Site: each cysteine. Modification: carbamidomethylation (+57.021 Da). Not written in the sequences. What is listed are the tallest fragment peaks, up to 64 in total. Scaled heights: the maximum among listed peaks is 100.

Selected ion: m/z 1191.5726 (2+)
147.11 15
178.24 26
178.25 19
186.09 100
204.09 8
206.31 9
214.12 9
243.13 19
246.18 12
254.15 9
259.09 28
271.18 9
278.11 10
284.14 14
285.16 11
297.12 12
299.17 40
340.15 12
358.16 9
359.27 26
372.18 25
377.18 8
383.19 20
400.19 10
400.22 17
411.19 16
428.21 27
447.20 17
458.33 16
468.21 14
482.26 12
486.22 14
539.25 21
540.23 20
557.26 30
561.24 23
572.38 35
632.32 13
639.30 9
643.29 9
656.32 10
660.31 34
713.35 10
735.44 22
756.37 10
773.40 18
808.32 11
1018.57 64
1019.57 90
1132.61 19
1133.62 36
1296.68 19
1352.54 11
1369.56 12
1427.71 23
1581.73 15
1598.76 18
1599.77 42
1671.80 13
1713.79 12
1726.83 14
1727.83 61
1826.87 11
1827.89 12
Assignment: ANIEEVGAGDMYNPWYNVLVK
Match confidence: high
Molecular formula: C108H160N26O33S; Monoisotopic mass: 2381.1362 Da; Precursor error: -2.3 ppm; Explained intensity: 61%; Bonds covered: 15 of 20; Observed mass: 2381.131 Da
Ion assignments:
147.11 15 y1
178.24 26 ?
178.25 19 ?
186.09 100 b2
204.09 8 ?
206.31 9 ?
214.12 9 internal NV
243.13 19 internal IE
246.18 12 y2
254.15 9 ?
259.09 28 internal EE
271.18 9 a3
278.11 10 internal YN
284.14 14 internal PW
285.16 11 internal VGAG
297.12 12 ?
299.17 40 b3
340.15 12 internal EEV-H2O
358.16 9 internal EEV
359.27 26 y3
372.18 25 internal IEE
377.18 8 internal YNV
383.19 20 ?
400.19 10 ?
400.22 17 a4
411.19 16 b4-NH3
428.21 27 b4
447.20 17 internal PWY
458.33 16 y4
468.21 14 ?
482.26 12 ?
486.22 14 internal NIEE
539.25 21 b5-H2O
540.23 20 b5-NH3
557.26 30 b5
561.24 23 internal YNPW
572.38 35 y5
632.32 13 ?
639.30 9 b6-NH3
643.29 9 ?
656.32 10 b6
660.31 34 internal PWYNV
713.35 10 b7
735.44 22 y6
756.37 10 ?
773.40 18 internal PWYNVL
808.32 11 ?
1018.57 64 y8
1019.57 90 ?
1132.61 19 y9
1133.62 36 ?
1296.68 19 ?
1352.54 11 ?
1369.56 12 ?
1427.71 23 ?
1581.73 15 y13-NH3
1598.76 18 y13
1599.77 42 ?
1671.80 13 ?
1713.79 12 ?
1726.83 14 y15
1727.83 61 ?
1826.87 11 ?
1827.89 12 ?

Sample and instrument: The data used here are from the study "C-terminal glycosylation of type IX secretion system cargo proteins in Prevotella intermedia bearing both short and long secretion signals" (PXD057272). The origin of the sample is Prevotella intermedia ATCC 25611 = DSM 20706. Conditions of this sample: strain: ATCC 25611; medium: brain-heart infusion and tryptic soy broth with hemin, vitamin K and cysteine; time: 24 h growth. The digestion used trypsin. These are HCD spectra acquired on Orbitrap Fusion Lumos.